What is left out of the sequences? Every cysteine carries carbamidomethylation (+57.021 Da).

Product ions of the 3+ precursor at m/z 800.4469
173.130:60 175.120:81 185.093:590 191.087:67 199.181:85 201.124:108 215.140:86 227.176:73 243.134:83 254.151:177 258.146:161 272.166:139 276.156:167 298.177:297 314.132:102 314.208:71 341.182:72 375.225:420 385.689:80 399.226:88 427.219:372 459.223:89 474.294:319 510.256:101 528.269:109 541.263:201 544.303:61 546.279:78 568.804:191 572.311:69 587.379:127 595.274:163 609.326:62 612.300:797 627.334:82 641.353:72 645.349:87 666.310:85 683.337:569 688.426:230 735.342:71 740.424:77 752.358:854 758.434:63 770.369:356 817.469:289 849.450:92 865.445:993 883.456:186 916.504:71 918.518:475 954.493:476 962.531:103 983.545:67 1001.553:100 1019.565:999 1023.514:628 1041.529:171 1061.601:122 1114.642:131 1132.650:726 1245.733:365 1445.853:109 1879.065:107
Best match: (+26)-SALENAASIASLLLTTETLVVEK - fair
Peaks accounted for: int(SI-CO) at 173.130, b2 at 185.093, int(LL-CO) at 199.181, int(SI) at 201.124, int(LT) at 215.140, int(LL) at 227.176, int(LE) at 243.134, y2-H2O at 258.146, y2 at 276.156, b3 at 298.177, int(SLL) at 314.208, y3 at 375.225, a4 at 399.226, b4 at 427.219, y4 at 474.294, b5 at 541.263, y5 at 587.379, b6-NH3 at 595.274, b6 at 612.300, b7-NH3 at 666.310, b7 at 683.337, y6 at 688.426, b8-H2O at 752.358, b8 at 770.369, y7 at 817.469, b9-H2O at 865.445, b9 at 883.456, y8 at 918.518, b10 at 954.493, y9-H2O at 1001.553, y9 at 1019.565, b11-H2O at 1023.514, b11 at 1041.529, y10-H2O at 1114.642, y10 at 1132.650, y11 at 1245.733, y13 at 1445.853

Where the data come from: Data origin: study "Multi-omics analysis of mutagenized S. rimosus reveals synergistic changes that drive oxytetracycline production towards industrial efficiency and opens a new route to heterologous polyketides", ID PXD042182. This sample is of Streptomyces rimosus subsp. rimosus origin. Recorded for this sample: material: cells. Protease used: trypsin. Recorded on Q Exactive HF. Fragment peaks have been charge-reduced to 1+ wherever their charge could be determined.